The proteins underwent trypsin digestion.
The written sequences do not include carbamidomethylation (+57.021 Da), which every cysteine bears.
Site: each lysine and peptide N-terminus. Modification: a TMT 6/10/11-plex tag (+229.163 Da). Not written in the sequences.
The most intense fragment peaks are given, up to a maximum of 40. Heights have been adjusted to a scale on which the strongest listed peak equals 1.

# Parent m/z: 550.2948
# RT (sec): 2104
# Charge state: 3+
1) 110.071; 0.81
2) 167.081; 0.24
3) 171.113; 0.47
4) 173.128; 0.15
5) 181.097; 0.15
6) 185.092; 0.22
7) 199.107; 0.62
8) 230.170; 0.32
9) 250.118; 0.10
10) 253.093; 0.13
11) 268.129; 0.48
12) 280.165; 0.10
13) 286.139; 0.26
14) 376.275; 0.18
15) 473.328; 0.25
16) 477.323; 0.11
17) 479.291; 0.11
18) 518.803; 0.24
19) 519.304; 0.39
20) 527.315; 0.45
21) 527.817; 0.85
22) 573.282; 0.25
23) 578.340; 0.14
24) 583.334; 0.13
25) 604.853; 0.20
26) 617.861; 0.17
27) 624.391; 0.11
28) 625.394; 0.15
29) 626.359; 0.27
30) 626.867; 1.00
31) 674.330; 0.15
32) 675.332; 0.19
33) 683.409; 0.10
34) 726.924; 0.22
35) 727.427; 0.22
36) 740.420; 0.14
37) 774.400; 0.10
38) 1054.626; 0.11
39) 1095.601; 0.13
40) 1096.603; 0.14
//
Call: NNDTVHDFTK, probability 0.98
Calculated monoisotopic mass: 1647.8622 Da
Mass error: +0.2 ppm
Bond coverage: 5 of 9
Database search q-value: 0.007
Measured neutral mass: 1647.863 Da
Residues whose order the peaks leave open: N1-D3, V5-D7
What each peak is:
ion	m/z
Imm-H	110.071
cleaved tag	230.170
b_3	573.282
y_1	376.275
b_4	674.330
y_2	477.323
y_3	624.391